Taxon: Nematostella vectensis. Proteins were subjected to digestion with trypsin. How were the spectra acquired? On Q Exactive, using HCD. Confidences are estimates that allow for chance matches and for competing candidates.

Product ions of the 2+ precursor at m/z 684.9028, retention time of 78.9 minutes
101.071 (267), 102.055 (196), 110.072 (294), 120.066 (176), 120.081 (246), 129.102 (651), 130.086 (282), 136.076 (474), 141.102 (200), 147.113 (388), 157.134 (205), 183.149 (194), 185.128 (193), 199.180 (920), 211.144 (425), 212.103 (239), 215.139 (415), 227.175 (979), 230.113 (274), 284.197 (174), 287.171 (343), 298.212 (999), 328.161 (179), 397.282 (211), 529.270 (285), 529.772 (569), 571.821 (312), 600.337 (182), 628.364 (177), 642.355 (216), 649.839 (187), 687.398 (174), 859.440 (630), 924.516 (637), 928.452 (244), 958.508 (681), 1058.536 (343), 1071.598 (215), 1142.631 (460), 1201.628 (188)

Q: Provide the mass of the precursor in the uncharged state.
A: First m/z − 1.00728, then × 2: 1367.791 Da.

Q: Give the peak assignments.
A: 129.10 (y(1)-18), 130.09 (y(1)-17), 147.11 (y(1)), 157.13 (internal-LA-28), 185.13 (internal-LA), 199.18 (a(2)), 227.18 (b(2)), 284.20 (internal-AIV), 298.21 (b(3)), 397.28 (internal-LAIV), 571.82 (y(10)^2), 628.36 (y(11)^2), 687.40 (y(5)), 859.44 (y(7)), 958.51 (y(8)), 1071.60 (y(9)), 1142.63 (y(10))

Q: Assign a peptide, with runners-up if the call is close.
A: ILAIVGDRPTWK
Reliability: 99%

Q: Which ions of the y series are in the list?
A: y1, y5, y7, y8, y9, y10 and y11.

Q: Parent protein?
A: Thioredoxin domain-containing protein 17 (NEMVEDRAFT_v1g165587, A7S2D0), residues 71 to 82.

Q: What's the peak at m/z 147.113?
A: Ion y(1) is the peak at m/z 147.113: the last residue (K), charge 1+.

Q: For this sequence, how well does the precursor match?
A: The theoretical value, m/z 684.9035, yields a relative error of -1.1 ppm.